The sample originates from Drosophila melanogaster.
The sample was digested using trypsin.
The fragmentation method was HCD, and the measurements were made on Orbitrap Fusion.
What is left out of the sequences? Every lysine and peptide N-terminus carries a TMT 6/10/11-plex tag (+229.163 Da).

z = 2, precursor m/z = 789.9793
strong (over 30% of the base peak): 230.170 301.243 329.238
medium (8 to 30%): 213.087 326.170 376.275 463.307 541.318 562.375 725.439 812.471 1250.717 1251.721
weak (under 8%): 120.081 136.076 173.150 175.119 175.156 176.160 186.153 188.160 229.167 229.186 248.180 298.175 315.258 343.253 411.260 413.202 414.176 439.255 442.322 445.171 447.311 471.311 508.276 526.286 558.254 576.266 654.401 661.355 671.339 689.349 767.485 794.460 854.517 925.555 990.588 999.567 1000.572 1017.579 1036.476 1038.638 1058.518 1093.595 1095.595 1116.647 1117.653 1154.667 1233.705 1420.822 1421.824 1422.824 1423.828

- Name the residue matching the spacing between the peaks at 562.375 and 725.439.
  The gap is 163.064, which matches tyrosine (Y), residue mass 163.063.

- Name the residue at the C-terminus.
  K, lysine.

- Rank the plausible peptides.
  {"VPDIISYVSK": "99%"}

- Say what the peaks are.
  136.076 (Y immonium) | 213.087 (int. PD) | 230.170 (whole tag) | 301.243 (a(1)+) | 326.170 (int. PDI) | 329.238 (b(1)+) | 376.275 (y(1)+) | 439.255 (int. PDII) | 463.307 (y(2)+) | 526.286 (int. PDIIS) | 541.318 (b(3)+) | 562.375 (y(3)+) | 654.401 (b(4)+) | 689.349 (int. PDIISY) | 725.439 (y(4)+) | 767.485 (b(5)+) | 794.460 (y(5)-H2O+) | 812.471 (y(5)+) | 854.517 (b(6)+) | 925.555 (y(6)+) | 999.567 (b(7)-H2O+) | 1000.572 (b(7)-H2O+ 13C) | 1017.579 (b(7)+) | 1038.638 (y(7)+) | 1116.647 (b(8)+) | 1250.717 (y(9)+) | 1251.721 (y(9)+ 13C)

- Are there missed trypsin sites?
  None.